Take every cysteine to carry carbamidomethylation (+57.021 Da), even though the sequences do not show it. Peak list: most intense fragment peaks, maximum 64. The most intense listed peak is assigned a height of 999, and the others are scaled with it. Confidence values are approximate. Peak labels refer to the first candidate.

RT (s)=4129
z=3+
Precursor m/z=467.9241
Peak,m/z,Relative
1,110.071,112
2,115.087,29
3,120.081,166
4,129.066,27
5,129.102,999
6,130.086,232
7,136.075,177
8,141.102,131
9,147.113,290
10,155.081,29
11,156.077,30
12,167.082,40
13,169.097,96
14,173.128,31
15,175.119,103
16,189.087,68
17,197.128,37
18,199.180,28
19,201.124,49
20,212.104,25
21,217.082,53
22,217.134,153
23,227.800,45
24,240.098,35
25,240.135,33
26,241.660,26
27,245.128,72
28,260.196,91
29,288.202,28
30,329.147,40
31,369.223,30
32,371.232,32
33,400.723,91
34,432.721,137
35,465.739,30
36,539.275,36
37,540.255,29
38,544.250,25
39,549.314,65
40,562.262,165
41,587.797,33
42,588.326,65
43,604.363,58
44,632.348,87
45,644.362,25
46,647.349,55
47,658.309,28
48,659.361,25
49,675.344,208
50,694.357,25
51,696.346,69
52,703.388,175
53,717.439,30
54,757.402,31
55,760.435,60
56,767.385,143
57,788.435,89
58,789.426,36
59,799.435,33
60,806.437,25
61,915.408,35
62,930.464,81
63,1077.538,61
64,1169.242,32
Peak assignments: 129.102 is y(1)-H2O, 147.113 is y(1), 130.086 is y(1)-NH3, 120.081 is immonium F, 260.196 is y(2), 930.464 is y(9), 588.326 is y(5), 1077.538 is y(10), 329.147 is AEQ internal, 539.275 is y(10)++, 587.797 is y(11)++, 799.435 is y(8), 371.232 is y(3)-NH3, 465.739 is y(9)++, 212.104 is T(-18.01)GA internal, 659.361 is y(6)
Rank 1: VKPFMT(-18.01)GAAEQIK
Conf.: fairly confident, 85%
Could also be: something else - doubtful, 15%
Theoretical neutral mass: 1400.7486 Da
Mass error: +1.3 ppm
Matched intensity: 41%
Protein: Translationally-controlled tumor protein (Tpt1, P63028)
Protein positions: 111-123
Measured neutral mass: 1400.750 Da
Order not fixed by the main ion series: V1-K2, T6-G7, A9-Q11

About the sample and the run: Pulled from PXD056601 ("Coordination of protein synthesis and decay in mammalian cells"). Biological source: Mus musculus. Proteolysis was carried out with trypsin. Instrument used: Orbitrap Exploris 480. Fragmentation used: HCD.